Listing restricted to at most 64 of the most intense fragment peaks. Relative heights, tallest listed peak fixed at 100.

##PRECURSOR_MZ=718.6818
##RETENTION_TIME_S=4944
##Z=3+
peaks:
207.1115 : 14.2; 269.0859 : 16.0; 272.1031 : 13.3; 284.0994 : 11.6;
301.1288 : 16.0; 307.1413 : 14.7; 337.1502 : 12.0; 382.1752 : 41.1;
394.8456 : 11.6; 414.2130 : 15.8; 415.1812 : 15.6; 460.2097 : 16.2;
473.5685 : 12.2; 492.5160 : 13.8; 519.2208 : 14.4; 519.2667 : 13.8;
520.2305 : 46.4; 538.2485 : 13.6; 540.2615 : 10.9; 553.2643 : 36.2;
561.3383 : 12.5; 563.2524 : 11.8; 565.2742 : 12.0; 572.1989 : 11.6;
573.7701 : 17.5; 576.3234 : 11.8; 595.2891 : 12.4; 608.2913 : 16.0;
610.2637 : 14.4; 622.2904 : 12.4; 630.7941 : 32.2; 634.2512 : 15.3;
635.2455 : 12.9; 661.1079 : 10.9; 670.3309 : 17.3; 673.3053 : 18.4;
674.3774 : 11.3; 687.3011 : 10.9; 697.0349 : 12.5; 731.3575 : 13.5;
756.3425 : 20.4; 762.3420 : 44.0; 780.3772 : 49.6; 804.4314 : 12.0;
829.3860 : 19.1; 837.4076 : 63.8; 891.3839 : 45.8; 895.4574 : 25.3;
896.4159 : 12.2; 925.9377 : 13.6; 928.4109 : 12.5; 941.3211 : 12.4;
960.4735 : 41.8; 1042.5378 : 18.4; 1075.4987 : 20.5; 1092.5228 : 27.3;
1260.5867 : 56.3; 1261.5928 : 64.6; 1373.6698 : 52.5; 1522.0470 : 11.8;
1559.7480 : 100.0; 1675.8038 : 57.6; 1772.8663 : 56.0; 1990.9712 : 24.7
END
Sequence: YAFVNWINAALEKDPDC[+57.0215]K
How sure: 0.99
Not ruled out: none
Modifications: carbamidomethylation on C17 | Molecular formula: C98H144N24O29S | Mass error: -0.7 ppm | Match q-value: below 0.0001 | Stretches of unproven order: A10-L11, P15-D16, C17-K18
Fragment matches:
ion	m/z
a2	207.1115
int. NW	301.1288
y2	307.1413
b3	382.1752
int. NWI	414.2130
y4	519.2208
y9 2+	538.2485
y10-NH3 2+	565.2742
y10 2+	573.7701
b5	595.2891
y11-NH3 2+	622.2904
y11 2+	630.7941
y5	634.2512
y6	762.3420
y13 2+	780.3772
y14 2+	837.4076
y7	891.3839
y16 2+	960.4735
y9	1075.4987
y11	1260.5867
y11 isotope	1261.5928
y12	1373.6698
y13	1559.7480
y15	1772.8663
y17	1990.9712

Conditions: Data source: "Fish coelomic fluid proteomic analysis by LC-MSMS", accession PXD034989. The proteins had been digested by trypsin. MS/MS acquired on timsTOF Pro.